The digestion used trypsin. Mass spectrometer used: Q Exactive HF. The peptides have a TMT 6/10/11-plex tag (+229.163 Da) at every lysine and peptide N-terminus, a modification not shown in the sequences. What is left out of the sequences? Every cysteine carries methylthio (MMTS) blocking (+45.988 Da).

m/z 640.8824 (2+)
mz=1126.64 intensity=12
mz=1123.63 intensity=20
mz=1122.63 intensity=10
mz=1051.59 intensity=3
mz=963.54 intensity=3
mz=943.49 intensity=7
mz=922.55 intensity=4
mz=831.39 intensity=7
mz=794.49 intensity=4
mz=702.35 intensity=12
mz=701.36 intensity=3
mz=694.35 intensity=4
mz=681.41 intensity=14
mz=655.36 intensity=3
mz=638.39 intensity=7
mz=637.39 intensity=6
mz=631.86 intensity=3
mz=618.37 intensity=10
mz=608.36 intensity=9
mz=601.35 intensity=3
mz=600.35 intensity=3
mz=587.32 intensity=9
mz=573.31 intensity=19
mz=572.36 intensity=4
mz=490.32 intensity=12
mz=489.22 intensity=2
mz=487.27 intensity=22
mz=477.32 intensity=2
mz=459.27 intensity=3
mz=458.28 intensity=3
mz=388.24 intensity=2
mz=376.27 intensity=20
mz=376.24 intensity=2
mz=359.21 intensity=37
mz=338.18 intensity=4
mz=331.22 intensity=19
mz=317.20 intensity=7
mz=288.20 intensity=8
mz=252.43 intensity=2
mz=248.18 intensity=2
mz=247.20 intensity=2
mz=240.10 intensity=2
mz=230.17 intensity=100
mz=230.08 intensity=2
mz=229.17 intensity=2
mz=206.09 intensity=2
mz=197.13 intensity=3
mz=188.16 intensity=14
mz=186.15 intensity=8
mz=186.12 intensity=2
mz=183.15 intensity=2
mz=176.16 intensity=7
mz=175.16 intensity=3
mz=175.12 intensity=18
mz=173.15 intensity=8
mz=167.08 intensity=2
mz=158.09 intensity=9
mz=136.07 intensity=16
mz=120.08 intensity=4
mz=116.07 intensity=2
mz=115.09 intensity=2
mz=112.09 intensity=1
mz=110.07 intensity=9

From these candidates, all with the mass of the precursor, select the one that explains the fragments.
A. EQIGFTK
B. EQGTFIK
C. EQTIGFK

A.

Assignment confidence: 95%
Peak identities: 376.27 y1+, 477.32 y2+, 681.41 y4+, 794.49 y5+, 922.55 y6+, 359.21 b1+, 487.27 b2+, 600.35 b3+, 331.22 a1+, 459.27 a2+, 572.36 a3+, 120.08 Imm-F, 230.17 intact tag